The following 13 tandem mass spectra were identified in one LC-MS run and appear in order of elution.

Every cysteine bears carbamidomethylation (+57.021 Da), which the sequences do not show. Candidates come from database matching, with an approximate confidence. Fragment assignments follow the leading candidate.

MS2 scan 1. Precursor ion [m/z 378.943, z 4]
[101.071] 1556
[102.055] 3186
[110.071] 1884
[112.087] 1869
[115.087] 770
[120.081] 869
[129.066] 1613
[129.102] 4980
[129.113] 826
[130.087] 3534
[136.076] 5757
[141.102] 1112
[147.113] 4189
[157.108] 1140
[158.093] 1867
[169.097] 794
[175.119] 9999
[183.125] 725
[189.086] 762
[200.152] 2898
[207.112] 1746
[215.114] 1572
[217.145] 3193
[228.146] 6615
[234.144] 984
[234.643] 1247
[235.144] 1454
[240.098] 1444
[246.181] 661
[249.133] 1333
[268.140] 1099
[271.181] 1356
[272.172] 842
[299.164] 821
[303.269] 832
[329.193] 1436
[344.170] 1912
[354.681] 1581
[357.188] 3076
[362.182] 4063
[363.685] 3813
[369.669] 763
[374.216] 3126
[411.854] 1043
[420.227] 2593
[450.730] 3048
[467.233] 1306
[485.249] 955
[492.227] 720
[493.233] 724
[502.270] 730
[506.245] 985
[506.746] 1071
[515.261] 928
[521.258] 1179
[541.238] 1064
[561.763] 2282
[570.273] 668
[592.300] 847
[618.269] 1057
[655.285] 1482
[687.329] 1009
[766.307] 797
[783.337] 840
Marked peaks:
m/z 147.113: y1 +K
m/z 246.181: y2 +V
m/z 687.329: y6
m/z 344.170: y6 2+
m/z 450.730: y8 2+ +GR
m/z 228.146: b2 +RA
m/z 357.188: b3 +E
m/z 485.249: b4 +Q
m/z 129.102: y1-H2O
m/z 130.087: y1-NH3
m/z 506.245: y9-NH3 2+
m/z 570.273: y10-NH3 2+
m/z 467.233: b4-H2O
m/z 129.113: a1
m/z 200.152: a2
m/z 329.193: a3
m/z 101.071: immonium Q
m/z 102.055: immonium E
m/z 112.087: immonium R-NH3
m/z 506.746: y9-NH3 2+ isotope
Top candidate: RAEQQGRPDDNVK, 0.99

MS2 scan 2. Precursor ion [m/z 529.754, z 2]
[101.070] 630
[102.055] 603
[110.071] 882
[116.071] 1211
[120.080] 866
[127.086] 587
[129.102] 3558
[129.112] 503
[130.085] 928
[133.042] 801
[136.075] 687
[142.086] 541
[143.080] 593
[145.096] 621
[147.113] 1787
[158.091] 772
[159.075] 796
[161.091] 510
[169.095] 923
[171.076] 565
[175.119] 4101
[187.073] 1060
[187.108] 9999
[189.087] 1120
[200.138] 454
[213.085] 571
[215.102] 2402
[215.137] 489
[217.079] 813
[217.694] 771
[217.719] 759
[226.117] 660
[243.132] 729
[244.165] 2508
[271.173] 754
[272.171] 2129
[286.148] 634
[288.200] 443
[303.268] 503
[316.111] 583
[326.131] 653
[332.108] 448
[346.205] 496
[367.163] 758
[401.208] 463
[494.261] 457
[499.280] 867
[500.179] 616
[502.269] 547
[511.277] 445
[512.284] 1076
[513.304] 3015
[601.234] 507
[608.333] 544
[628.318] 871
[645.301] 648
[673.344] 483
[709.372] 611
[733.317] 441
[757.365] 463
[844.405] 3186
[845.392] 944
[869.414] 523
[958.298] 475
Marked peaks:
m/z 147.113: y1 +K
m/z 244.165: y2 +P
m/z 513.304: y5 +PAT
m/z 628.318: y6 +D
m/z 757.365: y7 +E
m/z 844.405: y8 +S
m/z 215.102: b2 +DV
m/z 129.102: y1-H2O
m/z 130.085: y1-NH3
m/z 187.108: a2
m/z 332.108: internal-SED
m/z 102.055: immonium E
Top candidate: DVSEDPATPK, 0.99

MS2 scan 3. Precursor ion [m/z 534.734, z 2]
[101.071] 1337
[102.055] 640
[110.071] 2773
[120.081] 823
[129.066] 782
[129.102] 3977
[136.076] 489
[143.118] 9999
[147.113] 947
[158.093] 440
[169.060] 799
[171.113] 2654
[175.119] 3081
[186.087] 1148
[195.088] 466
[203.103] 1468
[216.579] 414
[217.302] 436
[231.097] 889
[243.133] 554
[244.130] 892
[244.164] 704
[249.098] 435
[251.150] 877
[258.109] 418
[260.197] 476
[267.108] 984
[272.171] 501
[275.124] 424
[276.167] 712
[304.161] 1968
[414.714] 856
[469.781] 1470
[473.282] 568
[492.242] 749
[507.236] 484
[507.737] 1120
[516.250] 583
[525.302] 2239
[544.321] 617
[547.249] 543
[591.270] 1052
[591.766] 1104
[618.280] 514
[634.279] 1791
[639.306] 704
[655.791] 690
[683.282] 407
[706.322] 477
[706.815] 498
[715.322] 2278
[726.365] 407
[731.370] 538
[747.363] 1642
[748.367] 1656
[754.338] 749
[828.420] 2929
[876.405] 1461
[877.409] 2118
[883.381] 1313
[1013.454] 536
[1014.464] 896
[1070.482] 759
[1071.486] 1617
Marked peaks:
m/z 175.119: y1 +R
m/z 276.167: y2 +T
m/z 492.242: y4 +SE
m/z 639.306: y5 +F
m/z 754.338: y6 +D
m/z 883.381: y7 +E
m/z 186.087: b2 +GQ
m/z 169.060: b2-NH3
m/z 158.093: a2
m/z 101.071: immonium Q
m/z 102.055: immonium E
m/z 120.081: immonium F
Top candidate: GQEDFSETR, 0.90

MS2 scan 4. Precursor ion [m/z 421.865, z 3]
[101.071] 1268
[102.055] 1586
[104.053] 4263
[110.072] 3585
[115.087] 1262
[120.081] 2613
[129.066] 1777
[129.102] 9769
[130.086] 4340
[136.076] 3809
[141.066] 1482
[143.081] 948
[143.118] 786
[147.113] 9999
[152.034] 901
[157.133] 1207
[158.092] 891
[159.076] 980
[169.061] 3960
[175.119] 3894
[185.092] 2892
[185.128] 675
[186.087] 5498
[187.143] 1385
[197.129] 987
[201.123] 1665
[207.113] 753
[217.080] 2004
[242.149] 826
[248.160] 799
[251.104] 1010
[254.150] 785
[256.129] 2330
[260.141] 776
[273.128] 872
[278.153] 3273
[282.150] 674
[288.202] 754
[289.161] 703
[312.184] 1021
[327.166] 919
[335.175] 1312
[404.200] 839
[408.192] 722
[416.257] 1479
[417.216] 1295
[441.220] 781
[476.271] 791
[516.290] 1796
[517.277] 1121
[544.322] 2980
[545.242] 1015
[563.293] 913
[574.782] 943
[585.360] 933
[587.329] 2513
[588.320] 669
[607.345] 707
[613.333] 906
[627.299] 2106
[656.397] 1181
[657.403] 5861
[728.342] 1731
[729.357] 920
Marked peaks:
m/z 147.113: y1 +K
m/z 408.192: y3 +TC
m/z 545.242: y4 +H
m/z 273.128: y4 2+
m/z 186.087: b2 +QG
m/z 129.102: y1-H2O
m/z 130.086: y1-NH3
m/z 627.299: y5-NH3
m/z 169.061: b2-NH3
m/z 101.071: a1
m/z 158.092: a2
m/z 102.055: immonium E
m/z 110.072: immonium H
m/z 120.081: immonium F
Top candidate: QGESFAVHTCK, 0.90

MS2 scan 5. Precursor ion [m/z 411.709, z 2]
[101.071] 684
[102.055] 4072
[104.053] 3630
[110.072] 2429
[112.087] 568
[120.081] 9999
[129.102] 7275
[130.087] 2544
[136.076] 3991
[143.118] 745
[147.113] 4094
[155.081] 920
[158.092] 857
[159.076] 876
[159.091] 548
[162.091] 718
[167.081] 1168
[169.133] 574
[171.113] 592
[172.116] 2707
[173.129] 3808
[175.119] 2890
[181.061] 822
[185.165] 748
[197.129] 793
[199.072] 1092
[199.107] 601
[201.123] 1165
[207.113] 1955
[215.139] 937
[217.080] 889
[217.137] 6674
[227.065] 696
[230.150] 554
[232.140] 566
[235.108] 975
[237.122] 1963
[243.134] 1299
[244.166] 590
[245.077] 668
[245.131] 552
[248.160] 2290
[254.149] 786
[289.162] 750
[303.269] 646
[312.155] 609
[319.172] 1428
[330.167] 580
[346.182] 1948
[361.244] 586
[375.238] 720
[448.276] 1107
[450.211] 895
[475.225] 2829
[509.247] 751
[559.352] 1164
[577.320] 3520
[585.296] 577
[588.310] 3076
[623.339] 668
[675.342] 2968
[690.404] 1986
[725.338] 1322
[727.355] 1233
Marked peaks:
m/z 175.119: y1 +R
m/z 289.162: y2 +N
m/z 346.182: y3 +G
m/z 475.225: y4 +E
m/z 588.310: y5 +I
m/z 675.342: y6 +S
m/z 235.108: b2 +FS
m/z 158.092: y1-NH3
m/z 207.113: a2
m/z 312.155: internal-SIE-H2O
m/z 330.167: internal-SIE
m/z 102.055: immonium E
m/z 112.087: immonium R-NH3
m/z 120.081: immonium F
Top candidate: FSIEGNR, 0.99
Probably mixed in: MIESLTK (2+), giving y1 147.113, b2 245.131, y2 248.160, y3 361.244, y4 448.276, y5 577.320, y6 690.404

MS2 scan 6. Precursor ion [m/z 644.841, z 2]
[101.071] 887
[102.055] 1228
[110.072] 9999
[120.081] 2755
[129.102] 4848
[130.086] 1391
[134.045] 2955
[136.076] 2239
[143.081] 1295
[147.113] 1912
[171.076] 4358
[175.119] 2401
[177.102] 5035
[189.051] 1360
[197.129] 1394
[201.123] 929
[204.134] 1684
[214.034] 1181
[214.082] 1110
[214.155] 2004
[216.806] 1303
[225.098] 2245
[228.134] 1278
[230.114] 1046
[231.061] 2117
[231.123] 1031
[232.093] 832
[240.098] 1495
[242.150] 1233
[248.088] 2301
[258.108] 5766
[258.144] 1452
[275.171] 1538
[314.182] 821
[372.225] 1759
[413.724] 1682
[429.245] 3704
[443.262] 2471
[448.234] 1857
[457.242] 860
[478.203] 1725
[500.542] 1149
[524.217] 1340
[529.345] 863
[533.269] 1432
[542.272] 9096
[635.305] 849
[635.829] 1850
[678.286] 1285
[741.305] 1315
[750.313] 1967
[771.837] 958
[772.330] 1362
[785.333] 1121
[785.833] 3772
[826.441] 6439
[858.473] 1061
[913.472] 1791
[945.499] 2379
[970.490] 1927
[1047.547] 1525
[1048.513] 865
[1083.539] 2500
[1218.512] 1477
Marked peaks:
m/z 147.113: y1 +K
m/z 275.171: y2 +Q
m/z 242.150: b2 +QI
m/z 129.102: y1-H2O
m/z 130.086: y1-NH3
m/z 258.144: y2-NH3
m/z 101.071: a1
m/z 214.155: a2
m/z 635.829: precursor-H2O 2+
m/z 102.055: immonium E
Top candidate: QIEGTEAALTQK, 0.90

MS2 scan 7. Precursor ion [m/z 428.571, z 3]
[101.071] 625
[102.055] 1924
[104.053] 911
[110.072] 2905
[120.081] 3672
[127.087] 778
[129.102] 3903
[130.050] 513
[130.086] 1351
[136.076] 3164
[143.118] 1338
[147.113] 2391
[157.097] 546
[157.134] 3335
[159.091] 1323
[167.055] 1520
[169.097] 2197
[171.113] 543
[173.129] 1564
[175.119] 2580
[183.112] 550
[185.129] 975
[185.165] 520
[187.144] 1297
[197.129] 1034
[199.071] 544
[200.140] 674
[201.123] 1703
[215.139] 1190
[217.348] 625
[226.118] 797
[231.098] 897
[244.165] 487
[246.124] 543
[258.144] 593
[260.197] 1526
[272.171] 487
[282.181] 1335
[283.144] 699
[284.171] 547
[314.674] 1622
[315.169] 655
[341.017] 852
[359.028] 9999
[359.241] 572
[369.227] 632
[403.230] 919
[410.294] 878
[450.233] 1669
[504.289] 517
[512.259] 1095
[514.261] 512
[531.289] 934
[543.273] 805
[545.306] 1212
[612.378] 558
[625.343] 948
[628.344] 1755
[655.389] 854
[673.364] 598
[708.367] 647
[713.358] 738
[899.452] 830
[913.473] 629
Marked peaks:
m/z 175.119: y1 +R
m/z 403.230: y3 +VE
m/z 531.289: y4 +Q
m/z 628.344: y5 +P
m/z 314.674: y5 2+
m/z 315.169: b3 +GKE
m/z 543.273: b5 +VE
m/z 514.261: y4-NH3
m/z 169.097: b2-NH3
m/z 101.071: immonium Q
m/z 102.055: immonium E
Top candidate: GKEVEIPQVER, 0.90

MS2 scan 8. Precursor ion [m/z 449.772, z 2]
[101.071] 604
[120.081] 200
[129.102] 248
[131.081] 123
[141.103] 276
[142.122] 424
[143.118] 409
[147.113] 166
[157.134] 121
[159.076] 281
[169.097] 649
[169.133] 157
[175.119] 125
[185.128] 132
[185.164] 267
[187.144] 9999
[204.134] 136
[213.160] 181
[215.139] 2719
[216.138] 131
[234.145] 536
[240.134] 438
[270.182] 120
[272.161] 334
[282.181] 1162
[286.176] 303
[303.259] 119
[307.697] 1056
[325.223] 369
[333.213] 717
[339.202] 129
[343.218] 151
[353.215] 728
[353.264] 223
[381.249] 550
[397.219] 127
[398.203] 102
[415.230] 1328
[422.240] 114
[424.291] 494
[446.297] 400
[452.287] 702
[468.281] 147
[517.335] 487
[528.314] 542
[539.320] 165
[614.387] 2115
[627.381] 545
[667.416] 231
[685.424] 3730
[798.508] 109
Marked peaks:
m/z 147.113: y1 +K
m/z 204.134: y2 +G
m/z 415.230: y4 +PN
m/z 528.314: y5 +L
m/z 627.381: y6 +V
m/z 159.076: b2 +TG
m/z 272.161: b3 +I
m/z 129.102: y1-H2O
m/z 397.219: y4-H2O
m/z 398.203: y4-NH3
m/z 353.215: b4-H2O
m/z 131.081: a2
Top candidate: TGIVLPNGK, 0.90

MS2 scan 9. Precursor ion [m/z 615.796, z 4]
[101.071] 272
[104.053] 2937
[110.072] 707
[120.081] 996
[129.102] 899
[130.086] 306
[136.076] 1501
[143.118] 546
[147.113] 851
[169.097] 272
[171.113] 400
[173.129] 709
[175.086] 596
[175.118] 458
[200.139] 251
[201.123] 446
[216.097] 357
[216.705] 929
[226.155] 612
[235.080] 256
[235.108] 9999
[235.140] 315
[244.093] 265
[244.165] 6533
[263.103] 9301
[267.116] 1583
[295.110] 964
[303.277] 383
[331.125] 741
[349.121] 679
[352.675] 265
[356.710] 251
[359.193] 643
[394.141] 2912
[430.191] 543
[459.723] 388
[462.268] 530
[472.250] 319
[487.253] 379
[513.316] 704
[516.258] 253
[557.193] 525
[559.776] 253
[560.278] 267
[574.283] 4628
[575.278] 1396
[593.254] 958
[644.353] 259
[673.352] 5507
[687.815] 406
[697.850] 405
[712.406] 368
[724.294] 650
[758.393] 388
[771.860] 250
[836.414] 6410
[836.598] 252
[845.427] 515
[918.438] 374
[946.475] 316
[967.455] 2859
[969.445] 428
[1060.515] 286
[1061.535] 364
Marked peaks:
m/z 175.118: y1 +R
m/z 462.268: y4 +SSL
m/z 712.406: y6 +HI
m/z 356.710: y6 2+
m/z 687.815: y12 2+
m/z 771.860: y14 2+ +PA
m/z 201.123: b2 +SL
m/z 352.675: b6 2+
m/z 918.438: b8 +VD
m/z 459.723: b8 2+
m/z 173.129: a2
m/z 101.071: immonium Q
m/z 104.053: immonium M
m/z 110.072: immonium H
Top candidate: SLHHTQVDPAMDDSDVHISSLR, 0.90
Probably mixed in: DFMYVSQDPK (2+), giving y1 147.113, y2 244.165, b2 263.103, y3 359.193, b3 394.141, y5 574.283, y6 673.352, y7 836.414, y8 967.455

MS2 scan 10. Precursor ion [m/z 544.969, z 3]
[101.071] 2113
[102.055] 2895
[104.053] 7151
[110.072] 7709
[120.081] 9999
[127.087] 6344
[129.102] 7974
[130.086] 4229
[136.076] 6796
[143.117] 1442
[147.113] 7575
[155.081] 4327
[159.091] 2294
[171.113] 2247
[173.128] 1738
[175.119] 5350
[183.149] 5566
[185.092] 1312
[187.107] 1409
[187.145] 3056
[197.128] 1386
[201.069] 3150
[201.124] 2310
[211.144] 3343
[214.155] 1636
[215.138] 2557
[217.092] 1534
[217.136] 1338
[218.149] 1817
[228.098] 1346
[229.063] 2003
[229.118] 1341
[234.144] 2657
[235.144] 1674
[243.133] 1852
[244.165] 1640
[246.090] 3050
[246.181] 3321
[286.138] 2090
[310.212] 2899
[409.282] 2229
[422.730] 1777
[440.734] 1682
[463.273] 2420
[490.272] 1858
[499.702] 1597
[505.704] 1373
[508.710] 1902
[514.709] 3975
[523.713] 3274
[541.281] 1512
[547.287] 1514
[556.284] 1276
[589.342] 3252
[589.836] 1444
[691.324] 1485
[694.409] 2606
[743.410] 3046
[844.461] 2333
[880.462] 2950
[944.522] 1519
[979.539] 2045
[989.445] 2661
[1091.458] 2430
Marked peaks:
m/z 147.113: y1 +K
m/z 234.144: y2 +S
m/z 743.410: y9
m/z 880.462: y10 +H
m/z 440.734: y10 2+
m/z 979.539: y11 +V
m/z 490.272: y11 2+
m/z 589.342: y13 2+ +VV
m/z 694.409: y15 2+ +PI
m/z 463.273: y15 3+
m/z 246.090: b2 +MN
m/z 129.102: y1-H2O
m/z 130.086: y1-NH3
m/z 229.063: b2-NH3
m/z 310.212: internal-PIV
m/z 409.282: internal-PIVV
m/z 104.053: immonium M
m/z 110.072: immonium H
Top candidate: MNPIVVVHGGGAGPISK, 0.90

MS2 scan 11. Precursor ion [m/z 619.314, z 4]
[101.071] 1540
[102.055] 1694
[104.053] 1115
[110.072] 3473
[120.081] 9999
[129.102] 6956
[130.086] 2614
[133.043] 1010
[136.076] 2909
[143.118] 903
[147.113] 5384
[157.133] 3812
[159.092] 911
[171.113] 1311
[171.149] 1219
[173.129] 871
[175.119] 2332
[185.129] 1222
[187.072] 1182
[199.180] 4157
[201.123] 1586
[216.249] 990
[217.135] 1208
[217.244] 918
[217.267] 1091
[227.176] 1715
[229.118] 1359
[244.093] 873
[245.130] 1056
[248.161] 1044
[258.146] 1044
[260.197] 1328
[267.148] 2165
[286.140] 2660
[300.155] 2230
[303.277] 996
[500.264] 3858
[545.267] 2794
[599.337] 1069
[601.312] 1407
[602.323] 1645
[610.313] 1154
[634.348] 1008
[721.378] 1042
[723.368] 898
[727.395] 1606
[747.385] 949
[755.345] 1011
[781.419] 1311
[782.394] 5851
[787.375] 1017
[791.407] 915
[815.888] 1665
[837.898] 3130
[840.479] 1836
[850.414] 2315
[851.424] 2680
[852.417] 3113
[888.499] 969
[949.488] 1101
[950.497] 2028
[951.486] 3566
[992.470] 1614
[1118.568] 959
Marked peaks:
m/z 147.113: y1 +K
m/z 260.197: y2 +L
m/z 1118.568: y10
m/z 747.385: y13 2+ +VEF
m/z 227.176: b2 +IL
m/z 129.102: y1-H2O
m/z 130.086: y1-NH3
m/z 850.414: b8-NH3
m/z 199.180: a2
m/z 101.071: immonium Q
m/z 102.055: immonium E
m/z 110.072: immonium H
m/z 120.081: immonium F
Top candidate: ILNNGHAFNVEFDDSQDKAVLK, 0.90

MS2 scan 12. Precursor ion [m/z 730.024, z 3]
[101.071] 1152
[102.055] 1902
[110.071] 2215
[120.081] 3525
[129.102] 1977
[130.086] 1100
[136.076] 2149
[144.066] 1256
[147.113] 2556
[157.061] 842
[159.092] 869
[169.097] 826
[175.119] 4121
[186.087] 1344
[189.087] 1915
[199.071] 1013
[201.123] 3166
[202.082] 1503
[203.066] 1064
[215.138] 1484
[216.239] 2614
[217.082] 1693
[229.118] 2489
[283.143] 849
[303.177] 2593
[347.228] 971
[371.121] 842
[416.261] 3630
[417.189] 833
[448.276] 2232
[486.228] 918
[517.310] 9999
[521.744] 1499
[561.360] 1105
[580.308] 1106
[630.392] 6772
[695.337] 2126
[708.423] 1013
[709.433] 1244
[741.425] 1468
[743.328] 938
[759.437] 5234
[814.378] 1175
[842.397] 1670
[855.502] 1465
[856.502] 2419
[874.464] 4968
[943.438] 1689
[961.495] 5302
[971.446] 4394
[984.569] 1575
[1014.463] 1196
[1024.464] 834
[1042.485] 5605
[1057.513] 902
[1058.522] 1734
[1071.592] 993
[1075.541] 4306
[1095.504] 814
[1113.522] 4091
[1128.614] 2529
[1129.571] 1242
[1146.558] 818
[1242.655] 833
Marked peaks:
m/z 175.119: y1 +R
m/z 303.177: y2 +Q
m/z 416.261: y3 +L
m/z 517.310: y4 +T
m/z 630.392: y5 +L
m/z 759.437: y6 +E
m/z 874.464: y7 +D
m/z 961.495: y8 +S
m/z 1075.541: y9 +N
m/z 229.118: b2 +VE
m/z 580.308: b5 +TLH
m/z 695.337: b6 +D
m/z 842.397: b7 +F
m/z 971.446: b8 +E
m/z 486.228: b8 2+
m/z 1042.485: b9 +A
m/z 521.744: b9 2+
m/z 1113.522: b10 +A
m/z 943.438: b17 2+
m/z 741.425: y6-H2O
m/z 1024.464: b9-H2O
m/z 1095.504: b10-H2O
m/z 201.123: a2
m/z 186.087: internal-AN
m/z 202.082: internal-NS
m/z 203.066: internal-SD
m/z 215.138: internal-TL
m/z 101.071: immonium Q
m/z 102.055: immonium E
m/z 110.071: immonium H
m/z 120.081: immonium F
Top candidate: VETLHDFEAANSDELTLQR, 0.99
Probably mixed in: DTNGSQFFITTVK (2+), giving y1 147.113, b2 217.082, y3 347.228, y4 448.276, y5 561.360, y7 855.502

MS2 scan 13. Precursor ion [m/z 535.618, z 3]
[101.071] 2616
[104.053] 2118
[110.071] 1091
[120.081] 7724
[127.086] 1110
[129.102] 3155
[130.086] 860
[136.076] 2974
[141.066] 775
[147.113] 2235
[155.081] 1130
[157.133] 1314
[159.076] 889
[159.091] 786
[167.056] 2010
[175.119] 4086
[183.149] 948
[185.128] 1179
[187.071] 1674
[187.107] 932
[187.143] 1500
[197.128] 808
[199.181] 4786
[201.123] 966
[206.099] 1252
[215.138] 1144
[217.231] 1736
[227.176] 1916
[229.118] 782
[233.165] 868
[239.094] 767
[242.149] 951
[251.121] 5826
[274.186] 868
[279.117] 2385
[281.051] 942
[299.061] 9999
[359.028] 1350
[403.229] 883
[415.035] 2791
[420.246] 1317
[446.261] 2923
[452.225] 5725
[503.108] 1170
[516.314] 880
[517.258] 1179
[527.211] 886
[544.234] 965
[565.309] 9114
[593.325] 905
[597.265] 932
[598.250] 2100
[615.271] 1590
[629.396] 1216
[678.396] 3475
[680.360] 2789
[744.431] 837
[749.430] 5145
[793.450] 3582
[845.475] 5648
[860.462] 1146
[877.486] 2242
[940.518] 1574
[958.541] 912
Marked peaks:
m/z 175.119: y1 +R
m/z 452.225: y3 +YN
m/z 565.309: y4 +L
m/z 678.396: y5 +I
m/z 749.430: y6 +A
m/z 877.486: y7 +Q
m/z 187.071: b2 +AD
m/z 544.234: b6
m/z 615.271: b7 +A
m/z 860.462: y7-NH3
m/z 527.211: b6-NH3
m/z 597.265: b7-H2O
m/z 598.250: b7-NH3
m/z 159.076: a2
m/z 101.071: immonium Q
m/z 136.076: immonium Y
Top candidate: ADANTAAIQAILYNR, 0.99

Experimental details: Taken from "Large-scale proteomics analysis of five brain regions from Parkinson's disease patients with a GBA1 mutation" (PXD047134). Sample from Homo sapiens. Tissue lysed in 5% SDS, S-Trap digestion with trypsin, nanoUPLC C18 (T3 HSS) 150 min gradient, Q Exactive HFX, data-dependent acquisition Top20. Experimental condition: material: brain tissue; clinical group: idiopathic Parkinson's disease. Peptides were produced with trypsin as the protease. The technique used to fragment the peptides was HCD.